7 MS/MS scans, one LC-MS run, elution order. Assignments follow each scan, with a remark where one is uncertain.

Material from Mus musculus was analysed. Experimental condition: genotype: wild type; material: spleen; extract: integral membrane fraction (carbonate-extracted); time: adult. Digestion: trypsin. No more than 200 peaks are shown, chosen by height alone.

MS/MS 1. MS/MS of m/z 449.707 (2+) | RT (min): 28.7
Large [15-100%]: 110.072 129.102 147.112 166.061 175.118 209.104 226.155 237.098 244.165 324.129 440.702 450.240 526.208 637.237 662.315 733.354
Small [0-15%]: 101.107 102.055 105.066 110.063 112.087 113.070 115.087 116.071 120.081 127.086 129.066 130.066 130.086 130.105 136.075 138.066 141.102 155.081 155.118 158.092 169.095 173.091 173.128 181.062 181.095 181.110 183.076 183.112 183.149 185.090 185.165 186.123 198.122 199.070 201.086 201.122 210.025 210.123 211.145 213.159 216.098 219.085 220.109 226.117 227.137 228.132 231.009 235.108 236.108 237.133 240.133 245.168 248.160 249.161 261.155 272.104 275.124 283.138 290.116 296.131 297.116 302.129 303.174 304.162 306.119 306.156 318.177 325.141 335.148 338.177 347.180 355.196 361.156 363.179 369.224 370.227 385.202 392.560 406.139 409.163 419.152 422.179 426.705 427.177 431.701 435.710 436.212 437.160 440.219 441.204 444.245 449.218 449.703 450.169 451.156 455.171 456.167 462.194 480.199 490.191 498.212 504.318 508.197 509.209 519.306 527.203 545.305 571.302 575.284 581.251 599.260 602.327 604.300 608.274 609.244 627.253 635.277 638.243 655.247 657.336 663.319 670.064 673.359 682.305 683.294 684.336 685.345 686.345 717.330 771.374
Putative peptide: (fo)-HASMAEPK
Chance of being right: 0.90
Modified residues: formylation on the N-terminus
Theoretical neutral mass: 897.4015 Da
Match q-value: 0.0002
Precursor neutral mass: 897.399 Da
Annotated peaks: 101.107: immonium K, 102.055: immonium E, 110.072: immonium H, 129.102: y1-H2O, 130.086: y1-NH3, 130.105: y1-H2O iso1, 138.066: a1, 147.112: y1, 166.061: b1, 173.091: int AE-CO, 183.076: int AE-H2O, 201.086: int AE, 209.104: a2, 219.085: b2-H2O, 226.155: y2-H2O, 227.137: y2-NH3, 237.098: b2, 244.165: y2, 245.168: y2 iso1, 272.104: int ASM-H2O, 290.116: int ASM, 296.131: a3, 306.119: b3-H2O, 324.129: b3, 355.196: y3-H2O, 361.156: int ASMA, 427.177: a4, 437.160: b4-H2O, 440.702: precursor-H2O^2, 441.204: precursor-H2O^2 iso1, 444.245: y4, 455.171: b4, 498.212: a5, 508.197: b5-H2O, 526.208: b5, 575.284: y5, 627.253: a6, 637.237: b6-H2O, 638.243: b6-H2O iso1, 655.247: b6, 662.315: y6, 663.319: y6 iso1, 733.354: y7

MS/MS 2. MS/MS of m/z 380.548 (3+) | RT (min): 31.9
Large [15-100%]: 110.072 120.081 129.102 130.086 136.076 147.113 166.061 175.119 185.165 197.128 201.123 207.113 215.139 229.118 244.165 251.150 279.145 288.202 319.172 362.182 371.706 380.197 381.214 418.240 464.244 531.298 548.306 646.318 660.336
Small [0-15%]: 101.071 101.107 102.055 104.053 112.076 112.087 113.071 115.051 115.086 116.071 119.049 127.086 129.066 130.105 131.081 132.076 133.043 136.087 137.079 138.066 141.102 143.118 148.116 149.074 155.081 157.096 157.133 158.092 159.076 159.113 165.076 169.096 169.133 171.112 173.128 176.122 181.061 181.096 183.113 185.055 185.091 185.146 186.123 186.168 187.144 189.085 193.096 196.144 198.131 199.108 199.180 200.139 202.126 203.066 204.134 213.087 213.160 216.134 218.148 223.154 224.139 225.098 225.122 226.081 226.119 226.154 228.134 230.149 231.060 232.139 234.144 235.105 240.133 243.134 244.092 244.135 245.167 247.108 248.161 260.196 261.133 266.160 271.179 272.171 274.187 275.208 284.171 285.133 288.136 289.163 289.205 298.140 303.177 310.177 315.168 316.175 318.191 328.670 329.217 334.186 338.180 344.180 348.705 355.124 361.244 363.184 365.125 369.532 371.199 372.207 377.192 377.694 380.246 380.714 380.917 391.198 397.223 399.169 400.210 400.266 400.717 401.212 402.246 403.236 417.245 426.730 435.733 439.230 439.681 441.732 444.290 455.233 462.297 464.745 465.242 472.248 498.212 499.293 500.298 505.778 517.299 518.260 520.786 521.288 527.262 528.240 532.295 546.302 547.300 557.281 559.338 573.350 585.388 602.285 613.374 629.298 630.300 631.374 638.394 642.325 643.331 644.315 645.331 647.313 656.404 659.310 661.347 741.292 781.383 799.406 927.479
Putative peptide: VIGAGK(cam)SWHK
Chance of being right: 0.90
Modified residues: carbamidomethylation on K6
Theoretical neutral mass: 1138.6247 Da
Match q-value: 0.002
Precursor neutral mass: 1138.622 Da
Annotated peaks: 101.107: immonium K, 110.072: immonium H, 129.102: y1-H2O, 130.086: y1-NH3, 130.105: y1-H2O iso1, 147.113: y1, 148.116: y1 iso1, 185.165: a2, 186.168: a2 iso1, 213.160: b2, 266.160: y2-H2O, 279.145: y4^2, 284.171: y2, 371.706: y5^2, 372.207: y5^2 iso1, 400.210: y6^2, 401.212: int AGK(cam)S, 426.730: y7-H2O^2, 435.733: y7^2, 455.233: y8-H2O^2, 464.244: y8^2, 464.745: y8^2 iso1, 465.242: y8^2 iso2, 520.786: y9^2, 521.288: y9^2 iso1, 557.281: y4, 927.479: y8

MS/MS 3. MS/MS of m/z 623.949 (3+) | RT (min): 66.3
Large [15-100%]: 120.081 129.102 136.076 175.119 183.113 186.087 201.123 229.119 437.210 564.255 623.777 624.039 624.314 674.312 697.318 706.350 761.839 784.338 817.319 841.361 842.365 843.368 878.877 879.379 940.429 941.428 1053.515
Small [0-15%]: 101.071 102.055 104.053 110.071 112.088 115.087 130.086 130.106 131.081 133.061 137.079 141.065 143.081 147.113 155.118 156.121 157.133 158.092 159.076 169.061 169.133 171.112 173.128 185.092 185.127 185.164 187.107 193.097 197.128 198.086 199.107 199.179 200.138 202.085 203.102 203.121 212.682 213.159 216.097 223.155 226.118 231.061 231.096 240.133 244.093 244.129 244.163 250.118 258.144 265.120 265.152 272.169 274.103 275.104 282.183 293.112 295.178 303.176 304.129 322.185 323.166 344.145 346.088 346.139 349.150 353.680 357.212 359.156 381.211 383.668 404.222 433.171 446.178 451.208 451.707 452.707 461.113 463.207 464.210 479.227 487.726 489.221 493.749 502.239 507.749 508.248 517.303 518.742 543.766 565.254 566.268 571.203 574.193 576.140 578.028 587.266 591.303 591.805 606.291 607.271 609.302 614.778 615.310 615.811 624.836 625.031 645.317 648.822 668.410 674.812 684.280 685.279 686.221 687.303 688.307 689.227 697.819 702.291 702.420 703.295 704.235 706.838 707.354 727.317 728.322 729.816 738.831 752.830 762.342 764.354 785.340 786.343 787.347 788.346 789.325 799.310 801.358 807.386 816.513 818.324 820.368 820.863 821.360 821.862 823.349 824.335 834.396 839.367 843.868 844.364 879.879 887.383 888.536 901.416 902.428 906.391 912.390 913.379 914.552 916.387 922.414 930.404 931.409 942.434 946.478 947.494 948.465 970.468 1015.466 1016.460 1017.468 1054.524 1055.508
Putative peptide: LDDDDDKIVGGYTC(cam)QR
Chance of being right: 0.99
Modified residues: carbamidomethylation on C14
Theoretical neutral mass: 1868.8211 Da
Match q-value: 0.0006
Precursor neutral mass: 1868.825 Da
Annotated peaks: 101.071: immonium Q, 112.088: immonium R-NH3, 136.076: immonium Y, 137.079: immonium Y iso1, 158.092: y1-NH3, 175.119: y1, 185.164: int IV-CO, 201.123: a2, 213.159: int IV, 229.119: b2, 231.061: int DD, 244.129: int DK, 265.120: int YT, 303.176: y2, 344.145: b3, 346.088: int DDD, 357.212: int DKI, 359.156: int DDK, 383.668: y6-H2O^2, 446.178: y3-NH3, 461.113: int DDDD, 463.207: y3, 464.210: y3 iso1, 518.742: y9-NH3^2, 564.255: y4, 565.254: y4 iso1, 574.193: b5, 591.303: y10^2, 648.822: y11^2, 689.227: b6, 727.317: y5, 728.322: y5 iso1, 784.338: y6, 785.340: y6 iso1, 786.343: y6 iso2, 787.347: y6 iso3, 789.325: a7, 799.310: b7-H2O, 817.319: b7, 818.324: b7 iso1, 821.360: y14^2, 821.862: y14^2 iso1, 823.349: y7-H2O, 824.335: y7-NH3, 841.361: y7, 842.365: y7 iso1, 843.368: y7 iso2, 844.364: y7 iso3, 878.877: y15^2, 879.379: y15^2 iso1, 879.879: y15^2 iso2, 912.390: b8-H2O, 913.379: b8-NH3, 922.414: y8-H2O, 930.404: b8, 931.409: b8 iso1, 940.429: y8, 941.428: y8 iso1, 942.434: y8 iso2, 1053.515: y9, 1054.524: y9 iso1

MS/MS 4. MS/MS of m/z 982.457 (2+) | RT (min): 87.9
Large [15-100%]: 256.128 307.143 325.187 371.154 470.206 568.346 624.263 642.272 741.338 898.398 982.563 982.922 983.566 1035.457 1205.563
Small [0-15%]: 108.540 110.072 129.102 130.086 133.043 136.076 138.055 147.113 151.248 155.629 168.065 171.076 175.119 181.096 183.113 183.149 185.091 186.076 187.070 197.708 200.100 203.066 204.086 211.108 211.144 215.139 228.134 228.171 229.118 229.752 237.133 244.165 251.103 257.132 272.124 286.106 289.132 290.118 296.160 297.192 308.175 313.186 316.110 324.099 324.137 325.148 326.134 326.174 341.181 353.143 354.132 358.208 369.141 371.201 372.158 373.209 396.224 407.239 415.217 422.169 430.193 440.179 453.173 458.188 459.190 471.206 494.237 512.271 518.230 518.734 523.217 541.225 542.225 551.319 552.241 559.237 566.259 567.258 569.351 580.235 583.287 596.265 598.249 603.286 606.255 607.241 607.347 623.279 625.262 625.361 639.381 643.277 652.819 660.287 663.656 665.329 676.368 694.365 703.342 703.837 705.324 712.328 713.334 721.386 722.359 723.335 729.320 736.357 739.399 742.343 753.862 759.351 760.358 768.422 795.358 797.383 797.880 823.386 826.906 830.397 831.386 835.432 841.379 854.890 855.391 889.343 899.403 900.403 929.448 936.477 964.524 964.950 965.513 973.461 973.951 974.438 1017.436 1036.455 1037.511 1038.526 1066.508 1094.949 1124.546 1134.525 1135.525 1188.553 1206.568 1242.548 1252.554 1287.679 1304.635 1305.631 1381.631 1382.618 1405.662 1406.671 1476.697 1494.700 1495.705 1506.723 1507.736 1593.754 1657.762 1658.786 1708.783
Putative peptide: (fo)-NLDSTTVAVHGEEIYC(cam)K
Chance of being right: 0.80
Other candidates: other (prob. 0.20)
Precursor neutral mass: 1962.899 Da
Annotated peaks: 110.072: immonium H, 129.102: y1-H2O, 130.086: y1-NH3, 133.043: immonium C(cam), 136.076: immonium Y, 147.113: y1, 187.070: int GE, 203.066: int DS, 228.134: a2, 229.118: int LD, 237.133: int VH, 256.128: b2, 257.132: b2 iso1, 289.132: y2-H2O, 290.118: y2-NH3, 307.143: y2, 324.099: int YC(cam), 353.143: b3-H2O, 354.132: b3-NH3, 371.154: b3, 372.158: b3 iso1, 373.209: int TTVA, 407.239: int VAVH, 430.193: a4, 440.179: b4-H2O, 453.173: y3-NH3, 458.188: b4, 459.190: b4 iso1, 470.206: y3, 471.206: y3 iso1, 518.230: y8^2, 518.734: y8^2 iso1, 541.225: b5-H2O, 542.225: b5-H2O iso1, 559.237: b5, 566.259: y4-NH3, 567.258: y4-NH3 iso1, 583.287: y4, 603.286: y10^2, 642.272: b6-H2O, 643.277: b6-H2O iso1, 652.819: y11^2, 660.287: b6, 703.342: y12^2, 712.328: y5, 713.334: y5 iso1, 741.338: b7-H2O, 742.343: b7-H2O iso1, 753.862: y13^2, 759.351: b7, 760.358: b7 iso1, 797.383: y14^2, 797.880: y14^2 iso1, 830.397: b8, 841.379: y6, 854.890: y15^2, 855.391: y15^2 iso1, 898.398: y7, 899.403: y7 iso1, 900.403: y7 iso2, 929.448: b9, 973.461: precursor-H2O^2, 973.951: precursor-NH3^2, 1017.436: y8-H2O, 1035.457: y8, 1036.455: y8 iso1, 1038.526: a10, 1066.508: b10, 1134.525: y9, 1135.525: y9 iso1, 1205.563: y10, 1206.568: y10 iso1, 1304.635: y11, 1305.631: y11 iso1, 1381.631: b13, 1405.662: y12, 1406.671: y12 iso1, 1476.697: b14-H2O, 1494.700: b14, 1495.705: b14 iso1, 1506.723: y13, 1507.736: y13 iso1, 1593.754: y14, 1657.762: b15, 1708.783: y15

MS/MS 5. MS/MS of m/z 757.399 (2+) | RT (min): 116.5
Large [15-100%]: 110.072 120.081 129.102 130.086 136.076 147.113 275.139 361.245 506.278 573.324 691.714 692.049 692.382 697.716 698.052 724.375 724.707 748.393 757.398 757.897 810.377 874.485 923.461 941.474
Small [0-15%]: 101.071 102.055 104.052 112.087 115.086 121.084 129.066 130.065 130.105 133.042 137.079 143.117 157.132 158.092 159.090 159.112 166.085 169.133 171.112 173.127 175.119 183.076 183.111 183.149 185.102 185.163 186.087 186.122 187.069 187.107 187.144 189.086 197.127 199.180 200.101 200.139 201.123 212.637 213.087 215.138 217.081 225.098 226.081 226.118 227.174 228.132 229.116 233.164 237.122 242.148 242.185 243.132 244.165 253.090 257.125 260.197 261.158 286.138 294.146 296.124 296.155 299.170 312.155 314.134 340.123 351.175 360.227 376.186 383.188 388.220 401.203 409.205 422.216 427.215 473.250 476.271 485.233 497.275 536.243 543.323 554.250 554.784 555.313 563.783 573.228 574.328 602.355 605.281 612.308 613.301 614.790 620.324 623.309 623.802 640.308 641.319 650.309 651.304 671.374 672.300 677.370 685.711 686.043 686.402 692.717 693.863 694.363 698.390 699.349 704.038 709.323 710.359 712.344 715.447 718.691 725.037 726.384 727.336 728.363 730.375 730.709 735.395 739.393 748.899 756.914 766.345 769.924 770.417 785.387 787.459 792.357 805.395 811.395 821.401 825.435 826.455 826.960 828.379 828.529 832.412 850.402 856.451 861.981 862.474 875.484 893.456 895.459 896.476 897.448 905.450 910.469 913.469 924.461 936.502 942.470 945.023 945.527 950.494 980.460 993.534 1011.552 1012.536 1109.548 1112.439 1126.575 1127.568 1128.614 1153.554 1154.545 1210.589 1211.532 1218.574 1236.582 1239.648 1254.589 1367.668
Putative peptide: (fo)-VFLDHSTLPDTLK
Chance of being right: 0.85
Other candidates: other (prob. 0.15)
Modified residues: formylation on the N-terminus
Theoretical neutral mass: 1512.7824 Da
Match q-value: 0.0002
Precursor neutral mass: 1512.783 Da
Annotated peaks: 110.072: immonium H, 120.081: immonium F, 121.084: immonium F iso1, 129.102: y1-H2O, 130.086: y1-NH3, 130.105: y1-H2O iso1, 147.113: y1, 187.144: int TL-CO, 189.086: int ST, 197.127: int TL-H2O, 201.123: int LD-CO, 213.087: int PD, 215.138: int TL, 217.081: int DT, 225.098: int HS, 229.116: int LD, 233.164: int FL-CO, 242.185: y2-H2O, 253.090: int DH, 257.125: b2-H2O, 260.197: y2, 261.158: int FL, 275.139: b2, 296.124: int PDT-H2O, 314.134: int PDT, 340.123: int DHS, 360.227: a3, 361.245: y3, 376.186: int FLD, 388.220: b3, 427.215: int TLPD, 476.271: y4, 485.233: b4-H2O, 497.275: y9-H2O^2, 506.278: y9^2, 554.784: y10-H2O^2, 555.313: y5-H2O, 563.783: y10^2, 573.324: y5, 574.328: y5 iso1, 620.324: y11^2, 640.308: b5, 686.402: y6, 693.863: y12^2, 694.363: y12^2 iso1, 699.349: a6, 709.323: b6-H2O, 727.336: b6, 748.393: precursor-H2O^2, 748.899: precursor-H2O^2 iso1, 757.398: precursor^2, 757.897: precursor^2 iso1, 787.459: y7, 810.377: b7-H2O, 828.379: b7, 874.485: y8, 875.484: y8 iso1, 923.461: b8-H2O, 924.461: b8-H2O iso1, 941.474: b8, 942.470: b8 iso1, 993.534: y9-H2O, 1011.552: y9, 1109.548: y10-NH3, 1126.575: y10, 1153.554: b10, 1236.582: b11-H2O, 1239.648: y11, 1254.589: b11, 1367.668: b12

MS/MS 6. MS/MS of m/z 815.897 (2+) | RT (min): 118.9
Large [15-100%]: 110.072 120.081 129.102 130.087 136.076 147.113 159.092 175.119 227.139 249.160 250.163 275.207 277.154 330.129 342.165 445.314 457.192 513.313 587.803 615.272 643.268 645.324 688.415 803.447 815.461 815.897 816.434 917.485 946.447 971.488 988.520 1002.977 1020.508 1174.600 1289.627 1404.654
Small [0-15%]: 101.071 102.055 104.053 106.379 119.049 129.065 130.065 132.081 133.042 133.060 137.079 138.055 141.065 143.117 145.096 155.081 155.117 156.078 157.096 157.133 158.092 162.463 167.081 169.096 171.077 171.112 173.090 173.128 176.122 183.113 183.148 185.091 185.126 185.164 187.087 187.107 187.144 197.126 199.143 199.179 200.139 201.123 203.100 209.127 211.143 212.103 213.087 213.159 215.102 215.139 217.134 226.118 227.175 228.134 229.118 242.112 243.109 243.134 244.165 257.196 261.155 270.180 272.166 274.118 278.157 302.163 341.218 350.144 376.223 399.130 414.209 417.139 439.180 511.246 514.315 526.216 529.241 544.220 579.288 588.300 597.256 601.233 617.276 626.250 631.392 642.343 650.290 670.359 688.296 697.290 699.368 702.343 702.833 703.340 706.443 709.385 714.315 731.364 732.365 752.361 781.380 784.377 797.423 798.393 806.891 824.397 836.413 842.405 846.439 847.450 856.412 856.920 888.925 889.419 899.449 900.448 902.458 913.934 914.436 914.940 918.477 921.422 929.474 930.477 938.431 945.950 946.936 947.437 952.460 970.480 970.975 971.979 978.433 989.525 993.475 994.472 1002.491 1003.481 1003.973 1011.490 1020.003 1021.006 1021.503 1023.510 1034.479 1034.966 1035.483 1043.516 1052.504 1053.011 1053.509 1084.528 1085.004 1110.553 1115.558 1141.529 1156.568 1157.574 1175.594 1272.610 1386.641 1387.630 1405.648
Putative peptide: (fo)-VVDDWANDGWGLKK
Chance of being right: 0.80
Other candidates: other (prob. 0.20)
Precursor neutral mass: 1629.779 Da
Annotated peaks: 129.102: y1-H2O, 130.087: y1-NH3, 143.117: int GL-CO, 147.113: y1, 159.092: immonium W, 171.112: int GL, 187.107: int VD-CO, 199.143: a2, 209.127: b2-H2O, 215.102: int VD, 227.139: b2, 257.196: y2-H2O, 275.207: y2, 330.129: int VDD, 342.165: b3, 417.139: int DDW, 439.180: b4-H2O, 445.314: y4, 457.192: b4, 579.288: y10-NH3^2, 587.803: y10^2, 588.300: y10^2 iso1, 631.392: y5, 643.268: b5, 645.324: y11^2, 688.415: y6, 702.833: y12^2, 703.340: y12^2 iso1, 714.315: b6, 752.361: y13^2, 803.447: y7, 806.891: precursor-H2O^2, 815.897: precursor^2, 900.448: y8-NH3, 917.485: y8, 971.488: y9-NH3, 988.520: y9, 989.525: y9 iso1, 1157.574: y10-NH3, 1174.600: y10, 1175.594: y10 iso1, 1272.610: y11-NH3, 1289.627: y11, 1386.641: y12-H2O, 1387.630: y12-NH3, 1404.654: y12, 1405.648: y12 iso1

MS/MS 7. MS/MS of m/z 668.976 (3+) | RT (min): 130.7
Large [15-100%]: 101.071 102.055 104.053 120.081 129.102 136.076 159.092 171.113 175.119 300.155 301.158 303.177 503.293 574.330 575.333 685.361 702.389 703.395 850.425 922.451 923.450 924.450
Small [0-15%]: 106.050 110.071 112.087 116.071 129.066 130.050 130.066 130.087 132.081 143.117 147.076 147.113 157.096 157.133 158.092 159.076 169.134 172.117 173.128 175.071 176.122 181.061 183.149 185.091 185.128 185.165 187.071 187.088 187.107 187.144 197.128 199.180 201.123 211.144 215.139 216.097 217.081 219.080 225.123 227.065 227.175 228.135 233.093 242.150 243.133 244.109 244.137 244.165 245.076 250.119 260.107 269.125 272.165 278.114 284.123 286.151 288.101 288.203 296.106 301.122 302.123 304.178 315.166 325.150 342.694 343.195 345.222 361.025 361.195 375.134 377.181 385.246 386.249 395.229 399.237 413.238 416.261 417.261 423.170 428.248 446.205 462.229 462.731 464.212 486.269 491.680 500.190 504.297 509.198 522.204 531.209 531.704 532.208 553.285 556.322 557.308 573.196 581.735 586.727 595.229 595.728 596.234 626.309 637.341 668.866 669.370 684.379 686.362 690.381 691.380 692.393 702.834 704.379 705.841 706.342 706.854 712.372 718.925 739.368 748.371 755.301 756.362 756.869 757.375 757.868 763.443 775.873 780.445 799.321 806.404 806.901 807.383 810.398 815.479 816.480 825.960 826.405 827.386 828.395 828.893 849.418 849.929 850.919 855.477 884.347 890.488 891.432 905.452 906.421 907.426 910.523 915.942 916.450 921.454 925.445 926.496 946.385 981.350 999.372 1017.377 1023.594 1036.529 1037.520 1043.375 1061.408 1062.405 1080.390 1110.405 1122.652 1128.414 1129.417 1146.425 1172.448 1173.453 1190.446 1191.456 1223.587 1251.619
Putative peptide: SSMSVTSLEDELQASIQR and an aluminium ion in place of three protons (+23.958 Da), position not fixed by the fragments
Chance of being right: 0.90
Precursor neutral mass: 2003.906 Da
Annotated peaks: 101.071: immonium Q, 102.055: immonium E, 104.053: immonium M, 112.087: immonium R-NH3, 147.076: a2, 158.092: y1-NH3, 175.071: b2, 175.119: y1, 176.122: y1 iso1, 278.114: a3, 286.151: y2-NH3, 288.101: b3-H2O, 303.177: y2, 304.178: y2 iso1, 342.694: y6-H2O^2, 343.195: y6-H2O^2 iso1, 375.134: b4-H2O, 399.237: y3-NH3, 416.261: y3, 417.261: y3 iso1, 486.269: y4-NH3, 503.293: y4, 504.297: y4 iso1, 556.322: y5-H2O, 557.308: y5-NH3, 574.330: y5, 575.333: y5 iso1, 684.379: y6-H2O, 685.361: y6-NH3, 686.362: y6-NH3 iso1, 702.389: y6, 703.395: y6 iso1, 815.479: y7, 816.480: y7 iso1, 926.496: y8-H2O, 946.385: b9, 1061.408: b10, 1062.405: b10 iso1, 1190.446: b11, 1191.456: b11 iso1